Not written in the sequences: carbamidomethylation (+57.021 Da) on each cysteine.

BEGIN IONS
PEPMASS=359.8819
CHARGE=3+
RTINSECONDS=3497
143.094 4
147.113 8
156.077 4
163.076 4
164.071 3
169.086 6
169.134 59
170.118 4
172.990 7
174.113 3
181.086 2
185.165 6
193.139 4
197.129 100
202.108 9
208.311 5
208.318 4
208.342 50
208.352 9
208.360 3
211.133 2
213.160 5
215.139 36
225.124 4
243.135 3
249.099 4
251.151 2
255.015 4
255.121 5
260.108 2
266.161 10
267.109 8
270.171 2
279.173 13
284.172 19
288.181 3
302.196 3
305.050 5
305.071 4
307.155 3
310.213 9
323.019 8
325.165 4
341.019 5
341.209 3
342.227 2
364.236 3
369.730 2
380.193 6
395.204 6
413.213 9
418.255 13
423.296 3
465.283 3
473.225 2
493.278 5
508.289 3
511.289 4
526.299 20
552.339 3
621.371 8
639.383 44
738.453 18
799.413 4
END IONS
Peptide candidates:
* EIPVILEHK [high]
Elemental formula: C50H84N12O14
Calculated mass: 1076.6230 Da
Precursor mass error: +0.8 ppm
Matched intensity: 39%
Bonds covered: 7 of 8
Protein match: Desmocollin-3 (Dsc3, P55850)
Position in protein: 108-116
Taxon: Mus musculus
Residues whose order the peaks leave open: E1-I2
Assigned peaks:
y(1)	147.113
a(2)	215.139
b(2)-18	225.124
b(2)	243.135
y(2)-18	266.161
y(7)(3+)	279.173
y(2)	284.172
IPV internal	310.213
y(6)(2+)	369.730
LEH internal	380.193
y(3)-18	395.204
y(3)	413.213
y(7)(2+)	418.255
IPVI internal	423.296
ILEH internal	493.278
y(4)-18	508.289
y(4)	526.299
b(5)	552.339
y(5)-18	621.371
y(5)	639.383
y(6)	738.453

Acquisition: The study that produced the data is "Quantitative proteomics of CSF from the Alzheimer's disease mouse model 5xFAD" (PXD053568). Species of origin: Mus musculus. 5 µL CSF digested with LysC/trypsin in ammonium bicarbonate with deoxycholate, reduced and alkylated, STAGE-tip C18 desalting; EASY-nLC 1000, 120 min gradient, Q Exactive HF, DDA and DIA; label-free quantification. Sample details: material: cerebrospinal fluid. The digest was prepared with trypsin. The instrument in this experiment was Q Exactive HF; ions were fragmented by HCD.